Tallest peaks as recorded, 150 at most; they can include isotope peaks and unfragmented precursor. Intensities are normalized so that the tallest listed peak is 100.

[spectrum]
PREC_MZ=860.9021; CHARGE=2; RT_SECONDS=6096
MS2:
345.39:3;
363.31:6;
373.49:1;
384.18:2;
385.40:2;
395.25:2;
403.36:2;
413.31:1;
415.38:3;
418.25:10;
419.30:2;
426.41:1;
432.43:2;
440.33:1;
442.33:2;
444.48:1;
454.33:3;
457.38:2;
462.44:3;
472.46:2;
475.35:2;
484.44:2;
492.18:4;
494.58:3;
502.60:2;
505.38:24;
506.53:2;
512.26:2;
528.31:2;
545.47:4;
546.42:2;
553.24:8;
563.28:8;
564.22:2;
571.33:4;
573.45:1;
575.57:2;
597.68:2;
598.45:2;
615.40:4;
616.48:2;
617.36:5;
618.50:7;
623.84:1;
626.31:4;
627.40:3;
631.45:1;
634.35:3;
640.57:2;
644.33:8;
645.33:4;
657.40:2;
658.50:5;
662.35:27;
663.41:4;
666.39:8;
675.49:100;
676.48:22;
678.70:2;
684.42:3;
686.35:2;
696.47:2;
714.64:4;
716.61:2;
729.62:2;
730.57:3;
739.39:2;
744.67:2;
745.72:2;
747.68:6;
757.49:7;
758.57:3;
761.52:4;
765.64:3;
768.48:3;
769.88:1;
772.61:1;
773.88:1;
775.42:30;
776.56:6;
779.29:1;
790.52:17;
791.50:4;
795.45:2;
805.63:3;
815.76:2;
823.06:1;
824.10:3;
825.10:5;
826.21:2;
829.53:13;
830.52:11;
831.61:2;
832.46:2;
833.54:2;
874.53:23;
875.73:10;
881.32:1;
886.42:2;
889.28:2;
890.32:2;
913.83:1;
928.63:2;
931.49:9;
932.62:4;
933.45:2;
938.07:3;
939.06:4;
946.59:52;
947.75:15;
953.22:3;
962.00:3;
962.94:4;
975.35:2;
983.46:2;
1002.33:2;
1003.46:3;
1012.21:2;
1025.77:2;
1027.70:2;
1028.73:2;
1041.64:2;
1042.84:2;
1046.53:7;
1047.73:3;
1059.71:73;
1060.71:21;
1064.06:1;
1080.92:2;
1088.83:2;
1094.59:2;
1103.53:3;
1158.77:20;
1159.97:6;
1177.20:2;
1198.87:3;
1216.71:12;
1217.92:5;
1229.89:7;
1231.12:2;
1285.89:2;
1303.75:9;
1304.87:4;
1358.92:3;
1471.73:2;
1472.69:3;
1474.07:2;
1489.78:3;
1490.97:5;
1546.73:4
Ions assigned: [(418.25, "y3"), (505.38, "y4"), (618.50, "y5"), (675.49, "y6"), (790.52, "y7"), (946.59, "y9"), (1059.71, "y10"), (1158.77, "y11"), (1358.92, "y13"), (363.31, "b3"), (492.18, "b4"), (563.28, "b5"), (662.35, "b6"), (775.42, "b7"), (874.53, "b8"), (931.49, "b9"), (1046.53, "b10"), (1103.53, "b11"), (1216.71, "b12"), (1303.75, "b13"), (1489.78, "b14"), (1546.73, "b15"), (658.50, "y6-NH3"), (829.53, "y8-H2O"), (644.33, "b6-H2O"), (757.49, "b7-H2O"), (1471.73, "b14-H2O"), (634.35, "a6"), (419.30, "y3 M+1"), (506.53, "y4 M+1"), (564.22, "b5 M+1"), (645.33, "b6-H2O M+1"), (663.41, "b6 M+1"), (676.48, "y6 M+1"), (758.57, "b7-H2O M+1"), (776.56, "b7 M+1"), (791.50, "y7 M+1"), (875.73, "b8 M+1"), (932.62, "b9 M+1"), (947.75, "y9 M+1"), (1047.73, "b10 M+1"), (1060.71, "y10 M+1"), (1159.97, "y11 M+1"), (1304.87, "b13 M+1")]
First choice: C[+57.0215]SDEAVLVGDGLSWGR (99%)
Modified residues: carbamidomethylation on C1 | Chemical formula: C72H113N21O26S | Error: +0.6 ppm | Bonds covered: 13 of 15 | Protein: Vitelline membrane outer layer protein 1 (VMO1, P41366) | Residues: 130-145 | Species: Gallus gallus | Precursor neutral mass: 1719.790 Da

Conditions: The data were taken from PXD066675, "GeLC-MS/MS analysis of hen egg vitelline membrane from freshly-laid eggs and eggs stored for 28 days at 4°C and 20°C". The analysed material came from Gallus gallus. Experimental condition: strain: Lohmann Tradition laying hens; material: egg vitelline membrane; time: 28 days storage; treatment: storage at 20 °C. Peptides were generated by digestion with trypsin. The instrument in this experiment was LTQ Orbitrap Velos. Fragments were measured at unit resolution, so match them within 0.5 m/z.